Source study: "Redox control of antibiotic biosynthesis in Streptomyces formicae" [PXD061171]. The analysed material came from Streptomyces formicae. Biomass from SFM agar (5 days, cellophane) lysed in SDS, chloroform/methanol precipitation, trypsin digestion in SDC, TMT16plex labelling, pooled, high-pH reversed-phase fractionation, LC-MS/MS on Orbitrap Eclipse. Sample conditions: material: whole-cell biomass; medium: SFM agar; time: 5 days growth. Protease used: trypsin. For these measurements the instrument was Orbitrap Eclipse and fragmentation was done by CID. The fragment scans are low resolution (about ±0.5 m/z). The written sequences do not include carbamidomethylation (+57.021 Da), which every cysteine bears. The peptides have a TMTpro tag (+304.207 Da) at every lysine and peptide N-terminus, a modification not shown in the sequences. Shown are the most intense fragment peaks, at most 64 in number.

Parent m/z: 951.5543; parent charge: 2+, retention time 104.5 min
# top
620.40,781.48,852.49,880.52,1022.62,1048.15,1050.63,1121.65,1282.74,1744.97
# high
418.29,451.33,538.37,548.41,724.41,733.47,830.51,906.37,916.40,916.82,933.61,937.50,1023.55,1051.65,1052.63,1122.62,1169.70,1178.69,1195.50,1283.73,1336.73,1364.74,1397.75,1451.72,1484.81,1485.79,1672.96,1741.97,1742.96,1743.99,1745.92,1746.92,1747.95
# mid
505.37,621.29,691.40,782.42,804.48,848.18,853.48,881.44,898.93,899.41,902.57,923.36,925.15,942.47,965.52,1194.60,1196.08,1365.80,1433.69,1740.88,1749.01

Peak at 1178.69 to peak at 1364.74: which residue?
Subtraction gives 186.05, which matches the residue mass of tryptophan (W) (186.08).

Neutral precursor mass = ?
Subtract 1.00728 from the m/z and multiply the result by 2: 1901.094 Da.

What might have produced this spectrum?
LSDLFGLAGWSK
How sure: 0.99

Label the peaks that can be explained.
418.29,b1+
451.33,y1+
505.37,b2+
538.37,y2+
620.40,b3+
621.29,b3+ 13C
724.41,y3+
733.47,b4+
781.48,y4+
782.42,y4+ 13C
852.49,y5+
853.48,y5+ 13C
880.52,b5+
881.44,b5+ 13C
937.50,b6+
942.47,parent-H2O++
965.52,y6+
1022.62,y7+
1023.55,y7+ 13C
1050.63,b7+
1051.65,b7+ 13C
1121.65,b8+
1122.62,b8+ 13C
1169.70,y8+
1178.69,b9+
1282.74,y9+
1283.73,y9+ 13C
1336.73,a10+
1364.74,b10+
1365.80,b10+ 13C
1397.75,y10+
1433.69,b11-H2O+
1451.72,b11+
1484.81,y11+
1485.79,y11+ 13C

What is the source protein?
Regulatory protein (J4032_18815, A0ABY3WMA2), residues 9 to 20 (other genes whose proteins hold it: 1).

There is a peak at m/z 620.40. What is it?
The peak at m/z 620.40 is assigned to b3+, which represents the first 3 residues (LSD), charge 1+.

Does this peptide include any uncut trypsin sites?
None.

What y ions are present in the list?
y1, y2, y3, y4, y5, y6, y7, y8, y9, y10 and y11.